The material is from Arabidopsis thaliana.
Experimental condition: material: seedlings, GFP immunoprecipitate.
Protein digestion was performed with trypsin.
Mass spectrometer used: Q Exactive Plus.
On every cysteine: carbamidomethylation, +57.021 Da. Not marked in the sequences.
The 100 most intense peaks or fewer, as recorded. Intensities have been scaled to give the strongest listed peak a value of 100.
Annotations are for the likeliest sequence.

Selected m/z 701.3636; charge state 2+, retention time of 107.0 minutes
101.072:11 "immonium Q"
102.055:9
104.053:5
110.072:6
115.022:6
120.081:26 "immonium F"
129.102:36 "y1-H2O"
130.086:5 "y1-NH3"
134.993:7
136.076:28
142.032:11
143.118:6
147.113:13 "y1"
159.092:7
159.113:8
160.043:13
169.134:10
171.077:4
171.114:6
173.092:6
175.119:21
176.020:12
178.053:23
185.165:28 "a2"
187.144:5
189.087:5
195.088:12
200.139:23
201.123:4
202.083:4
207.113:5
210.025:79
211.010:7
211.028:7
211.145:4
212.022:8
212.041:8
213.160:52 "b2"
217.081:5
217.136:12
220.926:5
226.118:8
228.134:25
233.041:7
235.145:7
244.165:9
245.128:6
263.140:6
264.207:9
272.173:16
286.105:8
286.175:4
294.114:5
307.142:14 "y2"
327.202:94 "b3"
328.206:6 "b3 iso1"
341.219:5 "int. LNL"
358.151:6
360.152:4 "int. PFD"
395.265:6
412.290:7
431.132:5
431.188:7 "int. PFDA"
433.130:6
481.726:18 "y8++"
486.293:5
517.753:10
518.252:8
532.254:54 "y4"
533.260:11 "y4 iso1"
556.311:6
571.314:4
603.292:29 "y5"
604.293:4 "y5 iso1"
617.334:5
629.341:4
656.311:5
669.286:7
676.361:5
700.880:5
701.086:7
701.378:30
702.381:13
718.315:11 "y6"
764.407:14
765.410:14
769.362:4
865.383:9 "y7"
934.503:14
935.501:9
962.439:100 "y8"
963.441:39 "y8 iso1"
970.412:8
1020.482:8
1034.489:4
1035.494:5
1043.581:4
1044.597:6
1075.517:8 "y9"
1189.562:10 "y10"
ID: VLNLPFDAPQCK
Confidence: near certain, 99%
Mods: only the fixed ones
Elemental formula: C63H100N16O18S
Matched intensity: 45%
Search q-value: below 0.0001